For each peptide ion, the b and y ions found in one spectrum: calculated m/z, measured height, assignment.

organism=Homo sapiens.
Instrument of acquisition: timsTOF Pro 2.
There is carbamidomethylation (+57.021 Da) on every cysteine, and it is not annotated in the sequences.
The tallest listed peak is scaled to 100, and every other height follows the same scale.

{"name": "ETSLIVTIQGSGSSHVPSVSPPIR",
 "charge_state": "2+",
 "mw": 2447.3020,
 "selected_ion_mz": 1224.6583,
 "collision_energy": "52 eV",
 "mz_array": [482.309, 544.298, 569.341, 643.366, 744.414, 852.494, 857.498, 951.562, 1042.578],
 "intensity_array": [41, 18, 48, 53, 80, 74, 50, 86, 100],
 "annotation": ["y4", "b5", "y5", "b6", "b7", "y8", "b8", "y9", "b10"]}

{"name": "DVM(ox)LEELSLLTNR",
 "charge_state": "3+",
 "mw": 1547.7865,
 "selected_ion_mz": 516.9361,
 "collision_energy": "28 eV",
 "mz_array": [362.138, 390.210, 475.222, 503.294, 604.265, 616.378, 703.410, 733.307, 846.391, 933.423],
 "intensity_array": [42, 25, 65, 62, 65, 47, 100, 67, 35, 45],
 "annotation": ["b3", "y3", "b4", "y4", "b5", "y5", "y6", "b6", "b7", "b8"]}

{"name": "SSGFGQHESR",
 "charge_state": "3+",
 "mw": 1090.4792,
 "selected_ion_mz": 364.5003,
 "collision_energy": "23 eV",
 "mz_array": [262.151, 264.630, 357.170, 391.194, 430.704, 459.215, 502.731, 528.253, 656.311, 713.333, 860.401, 917.422],
 "intensity_array": [32, 49, 49, 29, 80, 59, 100, 55, 41, 75, 12, 23],
 "annotation": ["y2", "y4^2", "y6^2", "y3", "y7^2", "y8^2", "y9^2", "y4", "y5", "y6", "y7", "y8"]}

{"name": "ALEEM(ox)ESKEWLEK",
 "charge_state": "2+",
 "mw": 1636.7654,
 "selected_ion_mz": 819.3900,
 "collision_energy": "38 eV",
 "mz_array": [314.171, 443.214, 704.361, 832.456, 1048.531, 1195.566, 1324.609, 1453.651],
 "intensity_array": [100, 50, 80, 60, 33, 70, 12, 73],
 "annotation": ["b3", "b4", "y5", "y6", "y8", "y9", "y10", "y11"]}

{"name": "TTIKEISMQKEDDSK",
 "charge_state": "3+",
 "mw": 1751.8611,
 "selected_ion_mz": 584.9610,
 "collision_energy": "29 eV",
 "mz_array": [234.145, 349.172, 444.282, 464.199, 534.237, 573.324, 590.779, 593.241, 645.342, 655.301, 686.408, 719.348, 721.336, 760.369, 773.440, 775.890, 826.414, 849.395, 904.481, 1067.467],
 "intensity_array": [21, 54, 46, 49, 50, 29, 93, 57, 42, 80, 60, 51, 76, 100, 32, 17, 32, 30, 7, 37],
 "annotation": ["y2", "y3", "b4", "y4", "y9^2", "b5", "y10^2", "y5", "b11^2", "y11^2", "b6", "y12^2", "y6", "b13^2", "b7", "y13^2", "y14^2", "y7", "b8", "y9"]}

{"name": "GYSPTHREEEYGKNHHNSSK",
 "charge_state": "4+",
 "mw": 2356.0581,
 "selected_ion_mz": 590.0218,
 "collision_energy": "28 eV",
 "mz_array": [308.124, 355.172, 529.239, 572.279, 586.284, 593.760, 650.805, 709.338, 715.326, 823.381, 824.871, 976.952, 1008.497],
 "intensity_array": [61, 31, 31, 42, 100, 49, 61, 63, 37, 40, 56, 31, 23],
 "annotation": ["b3", "y6^2", "b9^2", "y5", "y10^2", "b10^2", "y11^2", "y6", "y12^2", "y7", "b14^2", "y16^2", "y9"]}

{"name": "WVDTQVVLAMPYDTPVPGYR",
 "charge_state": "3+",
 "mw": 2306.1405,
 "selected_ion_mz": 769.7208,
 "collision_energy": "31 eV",
 "mz_array": [246.632, 286.155, 395.216, 492.257, 502.230, 582.788, 591.325, 630.288, 648.308, 688.378, 729.357, 740.369, 789.425, 789.903, 828.425, 839.437, 904.452, 941.509, 1012.546, 1067.516, 1143.587, 1164.568, 1295.609, 1403.703],
 "intensity_array": [34, 33, 34, 46, 12, 100, 14, 25, 30, 48, 32, 24, 39, 29, 19, 35, 17, 28, 49, 27, 26, 9, 10, 6],
 "annotation": ["y4^2", "b2", "y7^2", "y4", "b4", "y10^2", "y5", "b5", "y11^2", "y6", "b6", "y13^2", "y7", "y14^2", "b7", "y15^2", "y8", "b8", "b9", "y9", "b10", "y10", "y11", "b12"]}